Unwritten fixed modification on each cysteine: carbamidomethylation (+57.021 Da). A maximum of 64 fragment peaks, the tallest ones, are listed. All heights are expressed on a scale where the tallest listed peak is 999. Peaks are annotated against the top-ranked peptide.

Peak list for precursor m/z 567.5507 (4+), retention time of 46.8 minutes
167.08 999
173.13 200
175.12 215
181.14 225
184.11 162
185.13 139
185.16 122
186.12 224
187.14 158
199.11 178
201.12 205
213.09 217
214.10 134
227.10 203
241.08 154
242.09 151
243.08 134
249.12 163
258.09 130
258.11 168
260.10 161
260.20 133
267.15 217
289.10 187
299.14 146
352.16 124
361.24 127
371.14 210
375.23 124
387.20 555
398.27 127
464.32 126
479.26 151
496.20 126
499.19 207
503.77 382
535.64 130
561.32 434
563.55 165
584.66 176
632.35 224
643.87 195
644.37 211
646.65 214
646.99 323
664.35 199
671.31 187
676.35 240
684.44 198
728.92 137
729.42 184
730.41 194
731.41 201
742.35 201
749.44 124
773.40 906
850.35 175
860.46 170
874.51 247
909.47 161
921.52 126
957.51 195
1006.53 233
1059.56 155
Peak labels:
242.09	b2-H2O
243.08	b2-NH3
260.10	b2
260.20	y2
352.16	int FFG
361.24	y3
371.14	b3-NH3
387.20	y7++
398.27	int GLKV
499.19	b4-H2O
561.32	y5
643.87	y12++
644.37	y12++ iso1
676.35	y6
728.92	y14++
729.42	y14++ iso1
773.40	y7
850.35	b7-H2O
1059.56	y10
Sequence: QMQEFFGLKVTGKPDAETLK
Certainty: 0.90
Error: +3.1 ppm
Explained intensity: 33%
Backbone bonds with an ion: 9 of 19
Order not fixed by the main ion series: Q1-M2, Q3-F6, G7-L8, K9-V10, T11-K13, A16-E17, L19-K20

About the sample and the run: Derived from Homo sapiens. Sample details: strain: MDA-MB-231; material: conditioned medium (secretome); method: SILAC, Q Exactive. enzyme=trypsin. Fragmented using HCD.